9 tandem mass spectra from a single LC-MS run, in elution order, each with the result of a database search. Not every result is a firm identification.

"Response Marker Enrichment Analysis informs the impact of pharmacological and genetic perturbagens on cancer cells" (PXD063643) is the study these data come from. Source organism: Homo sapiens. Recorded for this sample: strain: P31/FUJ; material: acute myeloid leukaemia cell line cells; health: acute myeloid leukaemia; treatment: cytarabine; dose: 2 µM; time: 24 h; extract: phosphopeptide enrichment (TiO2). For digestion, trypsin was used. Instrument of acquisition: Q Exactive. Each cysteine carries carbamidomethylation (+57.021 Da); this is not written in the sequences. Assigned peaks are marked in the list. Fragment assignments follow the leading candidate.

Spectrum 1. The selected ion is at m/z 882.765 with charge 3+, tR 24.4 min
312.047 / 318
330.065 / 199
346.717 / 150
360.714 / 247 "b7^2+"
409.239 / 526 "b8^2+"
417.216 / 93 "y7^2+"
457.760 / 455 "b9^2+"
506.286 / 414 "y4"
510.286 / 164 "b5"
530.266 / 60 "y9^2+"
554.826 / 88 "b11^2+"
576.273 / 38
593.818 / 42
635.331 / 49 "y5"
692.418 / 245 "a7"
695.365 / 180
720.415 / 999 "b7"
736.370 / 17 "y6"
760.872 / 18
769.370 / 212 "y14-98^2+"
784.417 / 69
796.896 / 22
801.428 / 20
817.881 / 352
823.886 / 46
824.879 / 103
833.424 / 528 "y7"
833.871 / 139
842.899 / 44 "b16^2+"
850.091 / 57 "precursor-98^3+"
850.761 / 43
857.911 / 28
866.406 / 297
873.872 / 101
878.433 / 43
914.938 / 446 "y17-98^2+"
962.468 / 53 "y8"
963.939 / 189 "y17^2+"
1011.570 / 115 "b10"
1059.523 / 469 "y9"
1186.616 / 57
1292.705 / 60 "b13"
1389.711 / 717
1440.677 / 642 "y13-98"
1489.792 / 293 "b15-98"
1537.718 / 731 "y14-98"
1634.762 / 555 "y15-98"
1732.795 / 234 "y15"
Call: RPGAQPLPPPPPSQS[+79.9663]PEPTEPHPR
ID confidence: fairly high, 95%
Alternative assignments: n/a
PTMs: phosphorylation on S15 | Calculated mass: 2645.2751 Da | Share of listed intensity explained: 73% | Residues the ladder does not order: R1-Q5, P6-L7, P12-S13, Q14-S15, P21-R24

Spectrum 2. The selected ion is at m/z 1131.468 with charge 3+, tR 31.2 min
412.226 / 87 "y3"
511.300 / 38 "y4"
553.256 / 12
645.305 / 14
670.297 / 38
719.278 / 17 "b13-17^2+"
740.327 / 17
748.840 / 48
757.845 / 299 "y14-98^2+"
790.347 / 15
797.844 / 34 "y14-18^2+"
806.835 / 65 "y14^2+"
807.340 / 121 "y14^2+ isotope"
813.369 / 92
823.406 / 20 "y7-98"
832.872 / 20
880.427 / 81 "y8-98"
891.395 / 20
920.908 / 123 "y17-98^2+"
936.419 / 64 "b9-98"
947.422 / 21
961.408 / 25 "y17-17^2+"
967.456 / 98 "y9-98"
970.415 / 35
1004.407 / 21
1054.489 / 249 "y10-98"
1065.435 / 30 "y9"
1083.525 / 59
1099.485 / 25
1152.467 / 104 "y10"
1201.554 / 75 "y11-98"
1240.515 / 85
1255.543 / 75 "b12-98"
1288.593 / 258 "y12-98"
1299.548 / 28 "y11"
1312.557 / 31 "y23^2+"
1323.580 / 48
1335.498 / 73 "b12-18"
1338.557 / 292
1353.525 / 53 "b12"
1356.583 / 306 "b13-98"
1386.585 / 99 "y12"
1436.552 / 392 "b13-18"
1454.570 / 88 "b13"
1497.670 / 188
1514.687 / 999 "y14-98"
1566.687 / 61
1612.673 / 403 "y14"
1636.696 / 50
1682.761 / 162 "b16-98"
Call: TNSDS[+79.9663]ALHQSTMTPTQPESFSSGS[+79.9663]QDVHQK
ID confidence: very low, 25%
Alternative assignments: TNS[+79.9663]DSALHQSTMTPTQPESFSSGS[+79.9663]QDVHQK [very low, 25%]; T[+79.9663]NSDSALHQSTMTPTQPESFSSGS[+79.9663]QDVHQK [very low, 25%]
Positional isomers that this scan does not fully resolve.

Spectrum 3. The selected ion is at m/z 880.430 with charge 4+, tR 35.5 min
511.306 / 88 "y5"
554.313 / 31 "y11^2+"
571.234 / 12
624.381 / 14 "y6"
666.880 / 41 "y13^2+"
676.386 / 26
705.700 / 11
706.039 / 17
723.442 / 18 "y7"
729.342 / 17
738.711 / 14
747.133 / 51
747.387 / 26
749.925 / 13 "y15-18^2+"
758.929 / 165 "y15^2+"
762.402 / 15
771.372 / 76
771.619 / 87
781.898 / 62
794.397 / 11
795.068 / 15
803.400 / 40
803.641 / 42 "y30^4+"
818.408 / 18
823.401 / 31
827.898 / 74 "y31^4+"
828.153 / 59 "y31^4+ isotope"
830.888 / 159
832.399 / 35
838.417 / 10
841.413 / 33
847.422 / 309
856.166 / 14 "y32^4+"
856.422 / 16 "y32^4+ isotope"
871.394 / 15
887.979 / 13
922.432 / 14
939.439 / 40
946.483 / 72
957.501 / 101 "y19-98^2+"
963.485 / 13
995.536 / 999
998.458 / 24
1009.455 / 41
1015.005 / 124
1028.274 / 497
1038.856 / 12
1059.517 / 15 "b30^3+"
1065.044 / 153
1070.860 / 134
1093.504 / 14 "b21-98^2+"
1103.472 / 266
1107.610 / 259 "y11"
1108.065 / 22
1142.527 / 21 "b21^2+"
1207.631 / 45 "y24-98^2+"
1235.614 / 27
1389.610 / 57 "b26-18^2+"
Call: PLPEPSEQEGESVKAS[+79.9663]QEPSPKPGTEVIPAAPR
ID confidence: low, 40%
Alternative assignments: PLPEPSEQEGESVKASQEPS[+79.9663]PKPGTEVIPAAPR [very low, 30%]; PLPEPSEQEGES[+79.9663]VKASQEPSPKPGTEVIPAAPR [very low, 10%]; PLPEPS[+79.9663]EQEGESVKASQEPSPKPGTEVIPAAPR [very low, 5%]
Positional isomers that this scan does not fully resolve.

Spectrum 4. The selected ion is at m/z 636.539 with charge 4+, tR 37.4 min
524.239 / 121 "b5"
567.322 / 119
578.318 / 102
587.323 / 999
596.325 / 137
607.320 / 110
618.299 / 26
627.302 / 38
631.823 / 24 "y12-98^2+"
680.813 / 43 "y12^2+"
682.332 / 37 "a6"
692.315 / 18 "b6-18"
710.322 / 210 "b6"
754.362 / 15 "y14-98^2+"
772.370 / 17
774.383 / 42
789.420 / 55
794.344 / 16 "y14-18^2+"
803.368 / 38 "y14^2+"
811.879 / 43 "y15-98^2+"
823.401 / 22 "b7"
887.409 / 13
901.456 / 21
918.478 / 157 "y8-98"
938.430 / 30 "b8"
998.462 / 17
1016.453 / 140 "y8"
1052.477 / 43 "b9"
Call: HGTDLWIDNMSSAVPNHS[+79.9663]PEKK
ID confidence: fairly high, 90%
Alternative assignments: n/a
PTMs: phosphorylation on S18 | Calculated mass: 2542.1312 Da | Share of listed intensity explained: 36% | Residues the ladder does not order: H1-L5, S11-V14, P15-K22

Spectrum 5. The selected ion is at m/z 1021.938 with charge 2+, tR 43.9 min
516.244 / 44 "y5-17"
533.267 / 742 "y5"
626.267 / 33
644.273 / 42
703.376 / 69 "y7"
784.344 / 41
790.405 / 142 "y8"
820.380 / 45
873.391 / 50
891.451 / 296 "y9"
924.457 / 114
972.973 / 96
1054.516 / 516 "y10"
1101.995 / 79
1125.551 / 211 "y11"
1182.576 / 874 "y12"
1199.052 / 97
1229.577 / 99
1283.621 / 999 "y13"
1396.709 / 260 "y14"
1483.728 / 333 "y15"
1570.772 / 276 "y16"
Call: S[+79.9663]SSMSSLTGAYTSGIPSSSR
ID confidence: very low, 35%
Alternative assignments: SS[+79.9663]SMSSLTGAYTSGIPSSSR [very low, 35%]; SSS[+79.9663]MSSLTGAYTSGIPSSSR [very low, 25%]
Positional isomers that this scan does not fully resolve.

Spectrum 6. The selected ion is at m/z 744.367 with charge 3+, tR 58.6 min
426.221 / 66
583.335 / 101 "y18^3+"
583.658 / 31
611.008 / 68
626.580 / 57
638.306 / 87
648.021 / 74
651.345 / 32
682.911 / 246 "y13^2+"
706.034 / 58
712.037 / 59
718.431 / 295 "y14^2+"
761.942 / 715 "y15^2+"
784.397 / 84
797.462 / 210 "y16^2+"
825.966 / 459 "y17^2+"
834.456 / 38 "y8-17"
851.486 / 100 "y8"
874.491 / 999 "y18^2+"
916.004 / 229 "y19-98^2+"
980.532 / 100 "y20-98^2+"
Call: [+42.0106]-MET[+79.9663]PGASASSLLLPAASRPPR
ID confidence: fairly high, 90%
Alternative assignments: n/a
PTMs: acetylation on the N-terminus and phosphorylation on T3 | Calculated mass: 2230.0817 Da | Share of listed intensity explained: 85% | Residues the ladder does not order: M1-T3, S9-L13, P14-R21

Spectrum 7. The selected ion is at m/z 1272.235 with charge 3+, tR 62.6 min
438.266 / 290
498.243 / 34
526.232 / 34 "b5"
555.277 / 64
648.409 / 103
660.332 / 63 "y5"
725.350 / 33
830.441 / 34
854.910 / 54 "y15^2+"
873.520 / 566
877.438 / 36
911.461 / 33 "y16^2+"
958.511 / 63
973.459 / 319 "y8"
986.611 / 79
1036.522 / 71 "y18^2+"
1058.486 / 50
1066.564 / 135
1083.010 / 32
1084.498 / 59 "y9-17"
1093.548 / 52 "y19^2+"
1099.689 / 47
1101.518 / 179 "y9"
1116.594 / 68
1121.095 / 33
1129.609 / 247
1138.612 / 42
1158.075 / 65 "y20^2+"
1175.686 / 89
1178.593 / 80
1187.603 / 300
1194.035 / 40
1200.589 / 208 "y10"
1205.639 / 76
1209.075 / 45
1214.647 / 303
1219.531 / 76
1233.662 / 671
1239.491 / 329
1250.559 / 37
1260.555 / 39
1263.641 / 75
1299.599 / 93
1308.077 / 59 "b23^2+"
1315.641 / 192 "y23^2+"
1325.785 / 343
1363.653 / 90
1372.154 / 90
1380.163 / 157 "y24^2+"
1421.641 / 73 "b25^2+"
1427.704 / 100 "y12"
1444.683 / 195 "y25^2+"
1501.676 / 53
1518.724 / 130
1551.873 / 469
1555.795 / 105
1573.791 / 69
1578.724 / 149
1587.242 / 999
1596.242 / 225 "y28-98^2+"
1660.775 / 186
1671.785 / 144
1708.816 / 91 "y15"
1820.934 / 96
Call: SSGFFS[+79.9663]SFEESDIENHLISGHNIVQPTDIEENR
ID confidence: low, 55%
Alternative assignments: SSGFFSS[+79.9663]FEESDIENHLISGHNIVQPTDIEENR [very low, 30%]
Positional isomers that this scan does not fully resolve.

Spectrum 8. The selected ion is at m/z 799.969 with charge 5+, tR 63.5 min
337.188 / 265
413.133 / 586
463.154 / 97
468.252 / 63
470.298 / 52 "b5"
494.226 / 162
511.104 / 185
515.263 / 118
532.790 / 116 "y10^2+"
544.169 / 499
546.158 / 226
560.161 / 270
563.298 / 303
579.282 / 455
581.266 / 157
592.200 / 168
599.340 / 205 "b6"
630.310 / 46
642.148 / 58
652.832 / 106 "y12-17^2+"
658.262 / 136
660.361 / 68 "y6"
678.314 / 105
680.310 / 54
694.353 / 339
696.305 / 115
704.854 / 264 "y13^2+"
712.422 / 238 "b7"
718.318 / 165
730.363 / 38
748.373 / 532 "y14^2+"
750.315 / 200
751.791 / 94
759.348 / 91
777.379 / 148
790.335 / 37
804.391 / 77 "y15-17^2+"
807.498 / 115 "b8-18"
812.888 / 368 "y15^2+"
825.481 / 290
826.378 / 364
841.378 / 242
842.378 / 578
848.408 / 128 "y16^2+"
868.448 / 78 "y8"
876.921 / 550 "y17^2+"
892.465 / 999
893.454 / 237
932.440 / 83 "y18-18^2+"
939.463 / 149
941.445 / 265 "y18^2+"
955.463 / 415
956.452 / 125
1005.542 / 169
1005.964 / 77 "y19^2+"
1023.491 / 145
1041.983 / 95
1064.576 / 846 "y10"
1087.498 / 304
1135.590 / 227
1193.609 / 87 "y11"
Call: LLTAAELLLDY[+79.9663]DTGSEEAEEGAESSQEPVAHTVSEPK
ID confidence: low, 45%
Alternative assignments: LLTAAELLLDYDTGS[+79.9663]EEAEEGAESSQEPVAHTVSEPK [very low, 25%]; LLTAAELLLDYDT[+79.9663]GSEEAEEGAESSQEPVAHTVSEPK [very low, 15%]
Positional isomers that this scan does not fully resolve.

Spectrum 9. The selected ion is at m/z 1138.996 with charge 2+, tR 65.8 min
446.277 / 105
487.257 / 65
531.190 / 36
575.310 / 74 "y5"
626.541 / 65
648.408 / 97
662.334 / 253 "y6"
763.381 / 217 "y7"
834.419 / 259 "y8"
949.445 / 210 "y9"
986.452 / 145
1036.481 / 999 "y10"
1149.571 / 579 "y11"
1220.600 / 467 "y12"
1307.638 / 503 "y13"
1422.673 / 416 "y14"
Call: IIS[+79.9663]ENSMDSAISDATSELEGK
ID confidence: medium, 70%
Alternative assignments: IISENS[+79.9663]MDSAISDATSELEGK [very low, 30%]
Positional isomers that this scan does not fully resolve.